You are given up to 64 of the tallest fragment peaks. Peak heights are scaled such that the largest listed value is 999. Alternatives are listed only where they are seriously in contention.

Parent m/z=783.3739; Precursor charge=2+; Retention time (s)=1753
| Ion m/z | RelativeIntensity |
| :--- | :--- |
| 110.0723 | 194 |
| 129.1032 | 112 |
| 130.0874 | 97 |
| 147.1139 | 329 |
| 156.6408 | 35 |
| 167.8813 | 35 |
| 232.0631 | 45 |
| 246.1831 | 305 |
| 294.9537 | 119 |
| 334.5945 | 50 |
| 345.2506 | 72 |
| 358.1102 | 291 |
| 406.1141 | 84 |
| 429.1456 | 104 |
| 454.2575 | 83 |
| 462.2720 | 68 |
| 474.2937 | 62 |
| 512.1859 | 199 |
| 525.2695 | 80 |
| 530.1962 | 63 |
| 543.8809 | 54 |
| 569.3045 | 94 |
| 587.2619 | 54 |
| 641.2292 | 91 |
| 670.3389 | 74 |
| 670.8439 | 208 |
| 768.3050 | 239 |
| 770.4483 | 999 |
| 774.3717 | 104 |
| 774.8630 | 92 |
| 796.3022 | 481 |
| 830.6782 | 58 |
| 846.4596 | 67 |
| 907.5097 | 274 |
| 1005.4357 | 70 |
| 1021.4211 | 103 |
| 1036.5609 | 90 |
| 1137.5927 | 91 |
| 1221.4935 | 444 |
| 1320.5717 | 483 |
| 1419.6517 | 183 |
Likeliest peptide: [-17.0265]-QDMATEHPQAEVVK
Match confidence: 99%
Precursor error: +9.0 ppm
Share of listed intensity explained: 86%
Source protein: NK-tumor recognition protein (NKTR, P30414)
Neutral mass: 1564.733 Da
Peak assignments:
m/z 110.0723: H immonium
m/z 129.1032: y1-H2O
m/z 130.0874: y1-NH3
m/z 147.1139: y1
m/z 246.1831: y2
m/z 345.2506: y3
m/z 358.1102: b3
m/z 429.1456: b4
m/z 454.2575: y8++
m/z 474.2937: y4
m/z 512.1859: b5-H2O
m/z 525.2695: int PQAEV
m/z 530.1962: b5
m/z 569.3045: y10++
m/z 641.2292: b6-H2O
m/z 670.3389: y12++
m/z 768.3050: a7
m/z 770.4483: y7
m/z 774.3717: p-H2O++
m/z 774.8630: p-NH3++
m/z 796.3022: b7
m/z 907.5097: y8
m/z 1021.4211: b9
m/z 1036.5609: y9
m/z 1137.5927: y10
m/z 1221.4935: b11
m/z 1320.5717: b12
m/z 1419.6517: b13

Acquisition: Source species: Homo sapiens. The protein sample was treated with trypsin for digestion. Which fragmentation method? HCD.